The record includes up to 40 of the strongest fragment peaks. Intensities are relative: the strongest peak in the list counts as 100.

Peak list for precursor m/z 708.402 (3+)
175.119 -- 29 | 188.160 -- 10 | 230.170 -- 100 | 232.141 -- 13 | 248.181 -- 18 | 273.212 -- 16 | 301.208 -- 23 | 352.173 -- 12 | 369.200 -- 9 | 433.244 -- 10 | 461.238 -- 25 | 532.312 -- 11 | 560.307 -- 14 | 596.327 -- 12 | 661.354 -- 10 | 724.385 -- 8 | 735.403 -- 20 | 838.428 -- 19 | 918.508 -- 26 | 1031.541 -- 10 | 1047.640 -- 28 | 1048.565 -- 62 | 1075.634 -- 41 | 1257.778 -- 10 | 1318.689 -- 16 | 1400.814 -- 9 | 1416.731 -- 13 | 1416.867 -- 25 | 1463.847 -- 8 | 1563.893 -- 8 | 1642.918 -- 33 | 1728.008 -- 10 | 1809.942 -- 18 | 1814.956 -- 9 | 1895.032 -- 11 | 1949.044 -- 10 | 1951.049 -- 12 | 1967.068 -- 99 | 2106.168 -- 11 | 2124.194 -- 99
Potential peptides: {"[TMT6plex]-AC[Carbamidomethyl]VTGK[TMT6plex]PINQGGIHGR": 0.99}
Modifications: a TMT 6/10/11-plex tag on the N-terminus, carbamidomethylation on C2 and a TMT 6/10/11-plex tag on K6
Matched intensity: 50%
Observed mass: 2122.184 Da
Peptide ends: one end was not made by the enzyme
Explained peaks: y1 (175.119), cleaved tag (230.170), y2 (232.141), a1 (273.212), b1 (301.208), y3-NH3 (352.173), y3 (369.200), a2 (433.244), b2 (461.238), a3 (532.312), b3 (560.307), y6 (596.327), b4 (661.354), y7 (724.385), y8 (838.428), y10-NH3 (1031.541), a6 (1047.640), y10 (1048.565), b6 (1075.634), y13 (1563.893)

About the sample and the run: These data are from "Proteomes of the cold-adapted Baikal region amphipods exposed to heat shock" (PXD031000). Recorded for this sample: organism: Eulimnogammarus cyaneus; material: whole body; mixed conditions: heat shock (24.6 °C, 24 h), control 6 °C before and after exposition, pooled reference. Enzymatic digestion was performed using trypsin. Tandem mass spectra were obtained on Q Exactive. Charge deconvolution was applied to those fragments whose charge was readable.